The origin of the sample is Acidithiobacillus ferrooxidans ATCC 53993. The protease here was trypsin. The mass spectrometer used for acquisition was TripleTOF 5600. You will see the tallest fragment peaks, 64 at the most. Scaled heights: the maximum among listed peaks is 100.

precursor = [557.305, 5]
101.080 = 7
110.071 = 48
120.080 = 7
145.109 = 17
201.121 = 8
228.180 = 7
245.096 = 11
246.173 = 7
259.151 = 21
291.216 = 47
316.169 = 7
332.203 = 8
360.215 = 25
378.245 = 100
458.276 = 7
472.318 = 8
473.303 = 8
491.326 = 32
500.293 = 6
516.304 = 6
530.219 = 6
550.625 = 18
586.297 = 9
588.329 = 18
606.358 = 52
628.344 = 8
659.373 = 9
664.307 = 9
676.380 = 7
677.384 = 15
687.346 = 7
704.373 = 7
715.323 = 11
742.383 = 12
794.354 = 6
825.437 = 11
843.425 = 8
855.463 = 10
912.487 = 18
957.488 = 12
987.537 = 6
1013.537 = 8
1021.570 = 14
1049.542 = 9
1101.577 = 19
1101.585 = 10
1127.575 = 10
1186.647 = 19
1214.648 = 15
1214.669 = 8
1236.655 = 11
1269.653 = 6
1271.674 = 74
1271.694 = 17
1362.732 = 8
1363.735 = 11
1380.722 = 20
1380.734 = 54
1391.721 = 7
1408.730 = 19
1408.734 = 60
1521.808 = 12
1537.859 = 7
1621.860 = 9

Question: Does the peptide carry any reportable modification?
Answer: Yes, it is modified: an iTRAQ 4-plex tag on the N-terminus, an iTRAQ 4-plex tag on K6, oxidation on M16 and an iTRAQ 4-plex tag on K22.

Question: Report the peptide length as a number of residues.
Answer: 22 amino acid residues.

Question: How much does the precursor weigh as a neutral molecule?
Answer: Neutral mass = 5 × (m/z − 1.00728) = 2781.489 Da.

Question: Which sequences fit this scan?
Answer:
- [+144.1021]-NTPEEK[+144.1021]GGIGHIQLPM[+15.9949]VADLSK[+144.1021], almost certain, 99%

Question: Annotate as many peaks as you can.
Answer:
110.071	imm. H
145.109	tag ion
201.121	LS internal
245.096	PM[+15.9949] internal
246.173	y3^2
259.151	b1
291.216	y1
332.203	a2
378.245	y2
491.326	y3
550.625	b13^3
586.297	b4
588.329	b14^3
606.358	y4
659.373	y5-18
677.384	y5
715.323	b5
742.383	PEEK[+144.1021]GG internal
825.437	b13^2
987.537	b6
1101.577	b8
1214.669	b9
1271.674	b10
1380.734	a11
1391.721	b11-17
1408.734	b11
1521.808	b12

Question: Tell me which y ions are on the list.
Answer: y1, y2, y3, y4 and y5.

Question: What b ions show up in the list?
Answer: b1, b4, b5, b6, b8, b9, b10, b11, b12, b13 and b14.

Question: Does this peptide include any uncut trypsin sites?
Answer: 1 skipped, after K6.